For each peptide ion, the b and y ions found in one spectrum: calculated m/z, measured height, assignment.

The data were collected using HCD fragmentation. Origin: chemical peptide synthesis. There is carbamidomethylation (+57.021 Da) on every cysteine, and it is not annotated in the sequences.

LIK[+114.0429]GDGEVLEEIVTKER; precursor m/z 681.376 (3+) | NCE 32
175.119 (290) y1
227.175 (230) b2
304.162 (120) y2
316.690 (100) y5 2+
373.232 (120) y6 2+
432.257 (190) y3
437.753 (70) y7 2+
469.313 (270) b3
502.275 (150) y8 2+
533.304 (640) y4
558.817 (200) y9 2+
584.814 (90) b10 2+
608.351 (130) y10 2+
632.373 (1000) y5
701.383 (190) y12 2+
745.457 (610) y6
758.896 (80) y13 2+
787.407 (800) y14 2+
827.426 (260) b7
874.499 (780) y7
908.476 (980) y15 2+
926.494 (480) b8
965.018 (90) y16 2+
1003.542 (970) y8
1039.578 (130) b9
1116.626 (630) y9
1215.694 (180) y10
1573.807 (90) y14

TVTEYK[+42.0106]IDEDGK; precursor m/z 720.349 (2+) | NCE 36
147.113 (150) y1
201.123 (910) b2
204.134 (550) y2
302.171 (150) b3
319.161 (390) y3
431.214 (30) b4
448.204 (470) y4
505.245 (50) y8 2+
563.231 (1000) y5
676.315 (920) y6
846.420 (620) y7
1009.484 (730) y8
1138.526 (220) y9
1239.574 (480) y10

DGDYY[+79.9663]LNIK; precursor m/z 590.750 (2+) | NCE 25
147.113 (270) y1
173.056 (300) b2
260.197 (110) y2
288.083 (550) b3
374.240 (150) y3
447.212 (460) y6 2+
451.146 (70) b4
487.324 (410) y4
504.726 (310) y7 2+
533.236 (90) y8 2+
694.176 (50) b5
730.354 (1000) y5
807.260 (20) b6
893.417 (760) y6
921.303 (40) b7
1008.444 (230) y7
1034.387 (30) b8
1065.465 (20) y8

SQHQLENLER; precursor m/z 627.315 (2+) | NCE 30
175.119 (100) y1
216.098 (100) b2
304.162 (30) y2
353.157 (220) b3
417.246 (30) y3
481.215 (140) b4
519.770 (1000) y8 2+
531.289 (110) y4
583.799 (10) y9 2+
594.299 (60) b5
660.331 (200) y5
723.342 (20) b6
773.415 (440) y6
901.474 (540) y7
950.469 (20) b8
1038.533 (330) y8

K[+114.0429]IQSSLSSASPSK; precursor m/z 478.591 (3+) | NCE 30
147.113 (80) y1
234.145 (50) y2
242.648 (30) b3 2+
288.653 (10) y6 2+
329.680 (20) b5 2+
331.198 (440) y3
332.169 (30) y7 2+
356.229 (100) b2
386.222 (10) b6 2+
418.230 (270) y4
429.738 (50) b7 2+
484.288 (100) b3
489.267 (290) y5
571.320 (80) b4
576.299 (550) y6
658.352 (470) b5
663.331 (1000) y7
771.436 (130) b6
776.415 (100) y8
858.468 (20) b7
863.447 (20) y9
950.479 (30) y10